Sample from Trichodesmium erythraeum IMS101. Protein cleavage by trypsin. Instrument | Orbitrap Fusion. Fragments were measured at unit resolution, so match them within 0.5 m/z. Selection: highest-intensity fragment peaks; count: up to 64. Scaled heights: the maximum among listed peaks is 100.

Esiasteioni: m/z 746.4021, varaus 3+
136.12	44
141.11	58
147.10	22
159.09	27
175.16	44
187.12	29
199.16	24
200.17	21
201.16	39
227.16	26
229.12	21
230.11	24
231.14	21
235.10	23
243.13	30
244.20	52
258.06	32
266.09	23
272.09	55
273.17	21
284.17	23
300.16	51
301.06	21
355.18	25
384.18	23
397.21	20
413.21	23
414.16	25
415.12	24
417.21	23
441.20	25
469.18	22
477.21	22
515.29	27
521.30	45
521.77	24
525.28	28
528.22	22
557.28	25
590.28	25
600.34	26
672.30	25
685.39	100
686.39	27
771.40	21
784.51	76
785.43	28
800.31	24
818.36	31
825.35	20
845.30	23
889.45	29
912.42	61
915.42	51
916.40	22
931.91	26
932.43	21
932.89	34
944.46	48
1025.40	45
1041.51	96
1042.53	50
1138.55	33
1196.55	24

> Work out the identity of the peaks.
[(175.16, "y1"), (515.29, "y4"), (258.06, "y4^2"), (685.39, "y6"), (784.51, "y7"), (944.46, "y8"), (1041.51, "y9"), (521.30, "y9^2"), (557.28, "y10^2"), (229.12, "b2"), (672.30, "b6"), (800.31, "b7"), (915.42, "b8"), (1196.55, "b11"), (201.16, "a2"), (417.21, "a4"), (590.28, "b11-NH3^2 or b11-H2O^2"), (686.39, "y6 M+1"), (785.43, "y7 M+1"), (916.40, "b8 M+1"), (1042.53, "y9 M+1")]

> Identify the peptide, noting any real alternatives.
1) DISENLKDPLAPC(cam)VGLVLQR	99%

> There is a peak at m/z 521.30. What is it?
m/z: 521.30 | Ion: y9^2 | Description: the last 9 residues (PCVGLVLQR), charge 2+

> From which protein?
magnesium chelatase (Tery_3224, Q10ZI2), residues 258 to 277.

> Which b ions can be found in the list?
b2, b6, b7, b8 and b11.